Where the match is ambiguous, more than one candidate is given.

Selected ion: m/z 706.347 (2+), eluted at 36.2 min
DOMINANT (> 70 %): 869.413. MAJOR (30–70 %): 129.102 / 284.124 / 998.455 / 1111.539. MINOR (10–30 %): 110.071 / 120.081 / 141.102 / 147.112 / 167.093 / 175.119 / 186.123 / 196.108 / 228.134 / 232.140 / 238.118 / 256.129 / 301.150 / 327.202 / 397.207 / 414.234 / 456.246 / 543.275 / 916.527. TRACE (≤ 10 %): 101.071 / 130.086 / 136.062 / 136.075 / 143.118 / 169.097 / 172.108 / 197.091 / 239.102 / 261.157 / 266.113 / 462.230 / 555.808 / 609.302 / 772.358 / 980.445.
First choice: (+57.02)-DKLEPYFTEGR [65%] / DK(+57.02)LEPYFTEGR [5%]
Localization is not certain.
Peak labels, taking the likeliest candidate:
120.081: imm F
136.075: imm Y
175.119: y1
232.140: y2
284.124: b2-NH3
301.150: b2
397.207: b3-NH3
414.234: b3
462.230: y4
543.275: b4
609.302: y5
772.358: y6
869.413: y7
980.445: y8-H2O
998.455: y8
1111.539: y9

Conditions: The sample is from Escherichia coli. Protein cleavage by trypsin. The spectra come from Q Exactive, and fragmentation was by HCD.